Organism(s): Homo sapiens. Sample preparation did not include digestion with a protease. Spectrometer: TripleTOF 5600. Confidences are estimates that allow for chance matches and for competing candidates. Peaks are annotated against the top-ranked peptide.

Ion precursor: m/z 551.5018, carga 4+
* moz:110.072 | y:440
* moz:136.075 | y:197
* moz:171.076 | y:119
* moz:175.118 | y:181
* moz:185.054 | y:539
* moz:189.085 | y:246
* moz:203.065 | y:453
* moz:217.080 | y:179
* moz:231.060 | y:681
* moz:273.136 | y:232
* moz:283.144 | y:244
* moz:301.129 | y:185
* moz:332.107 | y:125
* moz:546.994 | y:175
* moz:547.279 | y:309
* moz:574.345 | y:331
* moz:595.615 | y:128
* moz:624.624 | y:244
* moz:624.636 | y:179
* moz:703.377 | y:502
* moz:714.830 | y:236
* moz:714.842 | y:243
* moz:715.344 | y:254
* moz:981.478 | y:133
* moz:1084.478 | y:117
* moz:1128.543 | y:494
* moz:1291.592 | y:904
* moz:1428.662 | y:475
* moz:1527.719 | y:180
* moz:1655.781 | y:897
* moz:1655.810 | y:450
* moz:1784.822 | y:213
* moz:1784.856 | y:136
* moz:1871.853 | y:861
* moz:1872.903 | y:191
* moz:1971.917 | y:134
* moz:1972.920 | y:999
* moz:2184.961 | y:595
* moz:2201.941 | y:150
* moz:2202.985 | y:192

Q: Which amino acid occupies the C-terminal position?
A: R = arginine.

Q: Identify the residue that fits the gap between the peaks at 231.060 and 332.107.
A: Gap: 101.047 | Match: threonine (T) | Residue mass: 101.048

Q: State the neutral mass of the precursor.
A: Computed: 2201.978 Da. Method: (m/z − 1.00728) × 4.

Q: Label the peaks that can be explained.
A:
110.072	immonium H
136.075	immonium Y
171.076	internal-TS-H2O
175.118	y1
189.085	internal-TS
203.065	a2
217.080	internal-DT
231.060	b2
273.136	internal-HY-CO
301.129	internal-HY
332.107	b3
546.994	parent-H2O++++
574.345	y5
595.615	y15+++
624.624	y16+++
703.377	y6
714.842	y11++
715.344	y11++ M+1
981.478	y8
1128.543	y9
1291.592	y10
1428.662	y11
1527.719	y12
1655.781	y14
1784.822	y15
1871.853	y16
1972.920	y17
2202.985	parent

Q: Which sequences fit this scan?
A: DDTSEGAVHYFYDESGVRR, firm

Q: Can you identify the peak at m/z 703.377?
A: The peak at m/z 703.377 comes from y6, that is, the last 6 residues (ESGVRR), charge 1+.